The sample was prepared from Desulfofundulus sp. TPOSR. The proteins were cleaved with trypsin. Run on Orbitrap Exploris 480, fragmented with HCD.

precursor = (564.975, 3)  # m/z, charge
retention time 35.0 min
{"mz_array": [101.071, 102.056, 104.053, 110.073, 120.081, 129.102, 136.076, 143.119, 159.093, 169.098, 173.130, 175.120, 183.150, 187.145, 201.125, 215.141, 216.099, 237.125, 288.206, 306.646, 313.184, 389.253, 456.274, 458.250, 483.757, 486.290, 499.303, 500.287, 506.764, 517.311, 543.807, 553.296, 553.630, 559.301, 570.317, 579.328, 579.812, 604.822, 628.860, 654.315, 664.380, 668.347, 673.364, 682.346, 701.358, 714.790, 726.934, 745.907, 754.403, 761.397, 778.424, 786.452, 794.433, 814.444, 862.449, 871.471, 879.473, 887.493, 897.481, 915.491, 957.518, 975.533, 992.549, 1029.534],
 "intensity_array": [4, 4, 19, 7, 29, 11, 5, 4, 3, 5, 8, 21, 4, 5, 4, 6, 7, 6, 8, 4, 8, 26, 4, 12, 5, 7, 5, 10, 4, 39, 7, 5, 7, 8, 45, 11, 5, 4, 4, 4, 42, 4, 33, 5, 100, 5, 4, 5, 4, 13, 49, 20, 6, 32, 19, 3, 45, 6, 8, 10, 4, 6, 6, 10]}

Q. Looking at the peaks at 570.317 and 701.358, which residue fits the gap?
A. The residue mass of methionine (M) is 131.040, which matches the gap of 131.041.

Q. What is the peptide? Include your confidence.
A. RWLGGMLTNFQTIR (0.99)

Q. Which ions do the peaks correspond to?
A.
101.071 immonium Q
104.053 immonium M
120.081 immonium F
159.093 immonium W
175.120 y1
187.145 internal LT-CO
215.141 internal LT
216.099 internal TN
288.206 y2
389.253 y3
456.274 b3
458.250 b8 2+
499.303 y4-H2O
500.287 y4-NH3
517.311 y4
553.296 b5-NH3
559.301 p-NH3 3+
570.317 b5
664.380 y5
673.364 a6
701.358 b6
761.397 y6-NH3
778.424 y6
786.452 a7
814.444 b7
862.449 y7-NH3
879.473 y7
887.493 a8
897.481 b8-H2O
915.491 b8
975.533 y8-NH3
992.549 y8
1029.534 b9

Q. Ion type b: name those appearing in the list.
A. b3, b5, b6, b7, b8 and b9.

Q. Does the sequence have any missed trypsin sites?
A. The enzyme failed to cut after R1, giving a count of 1.

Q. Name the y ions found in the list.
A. y1, y2, y3, y4, y5, y6, y7 and y8.